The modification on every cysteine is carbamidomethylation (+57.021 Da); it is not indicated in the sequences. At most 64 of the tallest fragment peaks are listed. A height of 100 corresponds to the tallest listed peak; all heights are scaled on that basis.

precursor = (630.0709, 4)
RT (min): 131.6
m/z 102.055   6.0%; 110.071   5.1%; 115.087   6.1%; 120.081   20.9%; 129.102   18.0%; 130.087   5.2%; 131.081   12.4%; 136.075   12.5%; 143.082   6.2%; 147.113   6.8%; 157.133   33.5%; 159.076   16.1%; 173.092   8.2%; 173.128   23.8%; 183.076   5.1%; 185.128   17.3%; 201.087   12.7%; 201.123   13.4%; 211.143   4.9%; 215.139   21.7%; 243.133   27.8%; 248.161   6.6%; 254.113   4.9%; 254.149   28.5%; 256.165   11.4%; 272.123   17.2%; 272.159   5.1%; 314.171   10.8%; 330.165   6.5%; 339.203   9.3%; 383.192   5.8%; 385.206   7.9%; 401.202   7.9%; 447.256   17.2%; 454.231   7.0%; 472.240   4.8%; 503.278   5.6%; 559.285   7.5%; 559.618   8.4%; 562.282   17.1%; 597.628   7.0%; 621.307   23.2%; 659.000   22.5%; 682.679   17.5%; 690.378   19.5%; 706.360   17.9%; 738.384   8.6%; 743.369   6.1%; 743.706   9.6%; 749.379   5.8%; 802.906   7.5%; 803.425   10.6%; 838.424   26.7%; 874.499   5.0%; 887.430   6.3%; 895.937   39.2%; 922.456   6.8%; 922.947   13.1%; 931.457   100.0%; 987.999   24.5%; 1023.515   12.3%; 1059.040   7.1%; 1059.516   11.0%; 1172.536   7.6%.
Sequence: ASLEAAIADAEQRGEMAIKDAQTK
Estimated confidence: 99%
Modified residues: none; Formula: C104H177N31O39S; Monoisotopic mass: 2516.2541 Da; Intensity explained: 89%; Bond coverage: 17 of 23; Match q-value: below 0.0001; Protein: Keratin, type II cytoskeletal 8 (Krt8, P11679); Protein positions: 335-358; Neutral mass: 2516.254 Da; Residues the ladder does not order: A1-S2, Q12-E15, A17-I18, A21-Q22
Explained peaks:
* 102.055 = immonium E
* 115.087 = internal-AA-CO
* 129.102 = y1-H2O
* 130.087 = y1-NH3
* 131.081 = a2
* 143.082 = internal-AA
* 147.113 = y1
* 157.133 = internal-AI-CO
* 159.076 = b2
* 173.092 = internal-EA-CO
* 173.128 = internal-SL-CO
* 183.076 = internal-EA-H2O
* 185.128 = internal-AI
* 201.087 = internal-EA
* 201.123 = internal-SL
* 215.139 = internal-LE-CO
* 243.133 = internal-LE
* 248.161 = y2
* 254.113 = internal-EAA-H2O
* 254.149 = b3-H2O
* 256.165 = internal-AAI
* 272.123 = internal-EAA
* 272.159 = b3
* 314.171 = internal-LEA
* 330.165 = internal-SLE
* 383.192 = b4-H2O
* 385.206 = internal-LEAA
* 401.202 = b4
* 447.256 = y4
* 454.231 = b5-H2O
* 472.240 = b5
* 503.278 = y9++
* 559.285 = y15+++
* 559.618 = y15+++ isotope
* 562.282 = y5
* 597.628 = y16+++
* 621.307 = y17+++
* 659.000 = y18+++
* 682.679 = y19+++
* 690.378 = y6
* 706.360 = y20+++
* 738.384 = y13++
* 749.379 = y21+++
* 802.906 = y14++
* 838.424 = y15++
* 874.499 = y8
* 887.430 = y16-NH3++
* 895.937 = y16++
* 922.456 = y17-H2O++
* 922.947 = y17-NH3++
* 931.457 = y17++
* 987.999 = y18++
* 1023.515 = y19++
* 1059.040 = y20++

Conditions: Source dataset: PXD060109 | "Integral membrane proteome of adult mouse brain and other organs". The sample comes from Mus musculus. The protein sample was treated with trypsin for digestion.